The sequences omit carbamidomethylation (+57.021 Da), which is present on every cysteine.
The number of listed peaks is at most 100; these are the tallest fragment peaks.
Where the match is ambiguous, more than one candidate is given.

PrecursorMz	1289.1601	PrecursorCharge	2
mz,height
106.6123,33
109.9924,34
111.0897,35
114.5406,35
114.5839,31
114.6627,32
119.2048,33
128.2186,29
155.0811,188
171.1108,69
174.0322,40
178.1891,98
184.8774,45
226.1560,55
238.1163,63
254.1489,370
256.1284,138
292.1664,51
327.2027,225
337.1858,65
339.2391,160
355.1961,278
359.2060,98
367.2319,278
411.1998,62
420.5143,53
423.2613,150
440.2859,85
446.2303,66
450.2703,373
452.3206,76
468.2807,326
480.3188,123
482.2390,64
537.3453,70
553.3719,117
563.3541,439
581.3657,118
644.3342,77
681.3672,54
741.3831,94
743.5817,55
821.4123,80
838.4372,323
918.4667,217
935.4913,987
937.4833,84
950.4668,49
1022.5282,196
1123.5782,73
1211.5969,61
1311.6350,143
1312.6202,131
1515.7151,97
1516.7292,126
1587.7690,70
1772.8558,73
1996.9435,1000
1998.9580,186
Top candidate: TPGVLLPGAGGAAGFGMTSPPPPTSPSR, probability 0.99
Elemental formula: C114H181N31O35S; Calculated monoisotopic mass: 2576.3057 Da; Matched intensity: 80%; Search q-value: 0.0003
Fragment matches:
int. PG	155.08
a2	171.11
b3-H2O	238.12
int. PGV	254.15
b3	256.13
int. PPP	292.17
a4	327.20
b4-H2O	337.19
b4	355.20
y3	359.21
int. PGVL	367.23
int. PGAGGA	411.20
a5	440.29
y4	446.23
b5-H2O	450.27
b5	468.28
int. PGVLL	480.32
a6	553.37
b6-H2O	563.35
b6	581.37
y6	644.33
y7	741.38
y8-NH3	821.41
y8	838.44
y9-NH3	918.47
y9	935.49
y21(2+)	950.47
y10	1022.53
y11	1123.58
y13	1311.64
y15	1515.72
y15 13C	1516.73
y22	1996.94

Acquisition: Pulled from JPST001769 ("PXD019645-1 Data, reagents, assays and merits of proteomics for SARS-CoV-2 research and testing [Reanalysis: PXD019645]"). enzyme=trypsin. Instrument for these spectra: Orbitrap Fusion Lumos.